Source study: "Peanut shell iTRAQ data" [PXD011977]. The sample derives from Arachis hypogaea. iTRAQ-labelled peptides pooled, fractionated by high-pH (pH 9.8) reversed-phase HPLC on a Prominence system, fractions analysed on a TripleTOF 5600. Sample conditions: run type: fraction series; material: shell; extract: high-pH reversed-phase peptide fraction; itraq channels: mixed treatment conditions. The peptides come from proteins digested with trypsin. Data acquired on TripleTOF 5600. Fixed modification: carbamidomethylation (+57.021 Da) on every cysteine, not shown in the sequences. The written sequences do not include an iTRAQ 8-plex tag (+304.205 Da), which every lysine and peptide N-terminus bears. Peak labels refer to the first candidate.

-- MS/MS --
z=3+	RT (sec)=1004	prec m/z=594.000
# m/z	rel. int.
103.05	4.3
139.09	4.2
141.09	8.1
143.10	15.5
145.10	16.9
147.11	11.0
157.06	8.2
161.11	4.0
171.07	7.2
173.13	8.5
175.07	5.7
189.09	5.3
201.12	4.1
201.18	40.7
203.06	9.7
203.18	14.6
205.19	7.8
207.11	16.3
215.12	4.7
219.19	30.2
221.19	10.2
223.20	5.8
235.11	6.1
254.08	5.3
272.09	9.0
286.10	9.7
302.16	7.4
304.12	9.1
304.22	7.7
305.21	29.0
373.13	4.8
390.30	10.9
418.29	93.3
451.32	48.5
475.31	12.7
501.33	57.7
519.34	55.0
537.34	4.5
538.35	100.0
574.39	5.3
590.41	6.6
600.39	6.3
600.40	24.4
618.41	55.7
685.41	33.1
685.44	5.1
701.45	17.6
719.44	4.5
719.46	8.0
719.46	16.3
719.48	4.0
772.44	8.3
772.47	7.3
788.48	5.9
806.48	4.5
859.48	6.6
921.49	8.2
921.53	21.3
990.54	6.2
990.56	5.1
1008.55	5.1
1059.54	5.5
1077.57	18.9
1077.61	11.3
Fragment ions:
157.06  int SS-H2O
171.07  int TS-H2O
173.13  int TV-CO
175.07  int SS
189.09  int TS
201.12  int TV
203.06  int SD
207.11  int SF-CO
235.11  int SF
305.21  tag ion
390.30  a1
418.29  b1
451.32  y1
501.33  b2-H2O
519.34  b2
538.35  y2
590.41  a3
600.40  b3-H2O
618.41  b3
685.41  y3
701.45  b4-H2O
719.46  b4
772.44  y4
788.48  b5-H2O
806.48  b5
859.48  y5
921.53  b6
990.54  b7-H2O
1008.55  b7
1077.57  b8-H2O
Sequence: ITVTSDSSFSK
Confidence: 0.99
Other contenders: -
Theoretical neutral mass: 1778.9876 Da
Cleavages seen: 10 of 10
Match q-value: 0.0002